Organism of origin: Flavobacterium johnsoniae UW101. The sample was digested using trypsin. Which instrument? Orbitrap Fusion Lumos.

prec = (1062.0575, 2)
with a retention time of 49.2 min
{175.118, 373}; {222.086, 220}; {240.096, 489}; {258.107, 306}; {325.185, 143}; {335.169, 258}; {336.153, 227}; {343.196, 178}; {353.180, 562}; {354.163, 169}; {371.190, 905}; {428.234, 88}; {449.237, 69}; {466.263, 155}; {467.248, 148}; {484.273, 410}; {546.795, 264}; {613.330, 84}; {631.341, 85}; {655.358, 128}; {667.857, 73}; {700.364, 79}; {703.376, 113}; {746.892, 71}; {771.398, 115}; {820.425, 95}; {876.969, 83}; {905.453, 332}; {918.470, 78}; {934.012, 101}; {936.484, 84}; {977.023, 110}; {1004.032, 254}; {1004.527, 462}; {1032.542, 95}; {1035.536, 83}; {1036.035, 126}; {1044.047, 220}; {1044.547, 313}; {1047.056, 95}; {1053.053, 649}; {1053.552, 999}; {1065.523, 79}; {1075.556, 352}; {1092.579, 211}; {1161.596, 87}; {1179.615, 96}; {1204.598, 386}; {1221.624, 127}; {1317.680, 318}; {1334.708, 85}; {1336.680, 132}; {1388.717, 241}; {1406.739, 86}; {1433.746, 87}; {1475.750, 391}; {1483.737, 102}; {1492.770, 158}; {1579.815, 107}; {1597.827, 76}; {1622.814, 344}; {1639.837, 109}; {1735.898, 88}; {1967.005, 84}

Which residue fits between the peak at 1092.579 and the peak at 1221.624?
For a gap of 129.045, the match is glutamate (E), with residue mass 129.043.

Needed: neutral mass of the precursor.
2122.100 Da, the result of (m/z minus 1.00728) times 2.

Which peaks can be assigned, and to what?
  175.118 y1
  240.096 b2-H2O
  258.107 b2
  343.196 a3
  353.180 b3-H2O
  354.163 b3-NH3
  371.190 b3
  428.234 y3-NH3
  466.263 b4-H2O
  467.248 b4-NH3
  484.273 b4
  546.795 y9^2+
  613.330 b5-H2O
  631.341 b5
  655.358 y5-NH3
  667.857 y11^2+
  700.364 b6-H2O
  703.376 y12^2+
  746.892 y13^2+
  771.398 b7-H2O
  820.425 y14^2+
  876.969 y15^2+
  905.453 y7-NH3
  977.023 y17^2+
  1004.527 y8-NH3
  1053.053 prec-H2O^2+
  1053.552 prec-NH3^2+
  1075.556 y9-NH3
  1092.579 y9
  1204.598 y10-NH3
  1221.624 y10
  1317.680 y11-NH3
  1334.708 y11
  1388.717 y12-NH3
  1475.750 y13-NH3
  1492.770 y13
  1622.814 y14-NH3
  1639.837 y14
  1735.898 y15-NH3

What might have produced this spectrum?
[Acetyl]-QSLLFSALEAVSYNINRR
ID confidence: 90%
Close rivals: none

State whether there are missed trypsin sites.
Count: 1. Location: after R17.